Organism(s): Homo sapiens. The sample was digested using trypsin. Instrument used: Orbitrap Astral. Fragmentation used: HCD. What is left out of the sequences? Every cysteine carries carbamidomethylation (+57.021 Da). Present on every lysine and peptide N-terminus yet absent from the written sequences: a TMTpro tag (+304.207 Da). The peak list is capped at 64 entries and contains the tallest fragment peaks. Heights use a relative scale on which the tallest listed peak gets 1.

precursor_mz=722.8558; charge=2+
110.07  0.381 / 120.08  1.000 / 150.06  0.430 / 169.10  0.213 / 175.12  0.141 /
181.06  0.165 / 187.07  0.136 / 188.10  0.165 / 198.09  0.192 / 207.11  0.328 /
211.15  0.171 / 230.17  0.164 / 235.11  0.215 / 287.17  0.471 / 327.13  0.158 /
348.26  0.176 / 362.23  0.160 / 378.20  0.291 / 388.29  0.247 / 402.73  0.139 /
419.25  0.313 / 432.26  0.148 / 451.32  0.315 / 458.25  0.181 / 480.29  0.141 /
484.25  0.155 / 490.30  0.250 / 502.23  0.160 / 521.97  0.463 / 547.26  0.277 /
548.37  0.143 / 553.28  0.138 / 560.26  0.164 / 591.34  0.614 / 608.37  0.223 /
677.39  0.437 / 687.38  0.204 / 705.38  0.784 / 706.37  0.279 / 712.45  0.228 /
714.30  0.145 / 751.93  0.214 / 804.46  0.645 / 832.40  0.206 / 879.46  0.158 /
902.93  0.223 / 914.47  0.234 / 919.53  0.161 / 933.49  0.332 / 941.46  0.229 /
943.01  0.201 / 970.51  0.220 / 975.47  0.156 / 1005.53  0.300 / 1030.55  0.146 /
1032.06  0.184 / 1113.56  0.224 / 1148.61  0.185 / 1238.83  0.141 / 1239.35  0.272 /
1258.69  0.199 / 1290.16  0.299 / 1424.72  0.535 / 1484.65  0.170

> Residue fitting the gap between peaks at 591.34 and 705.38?
Gap of 114.04 observed, consistent with residue mass 114.04 for asparagine (N).

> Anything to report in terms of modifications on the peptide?
Negative.

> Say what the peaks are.
  150.06 y1 +M
  419.25 b1 +N
  490.30 b2 +A
  591.34 b3 +T
  705.38 b4 +N
  804.46 b5 +V
  933.49 b6 +E
  1148.61 b8 +QS
  687.38 b4-18
  677.39 a4
  120.08 F immonium

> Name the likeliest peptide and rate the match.
NATNVEQSFM (prob. 0.99)

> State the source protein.
Ras-related protein Rab-1A (RAB1A, P62820), residues 157 to 166.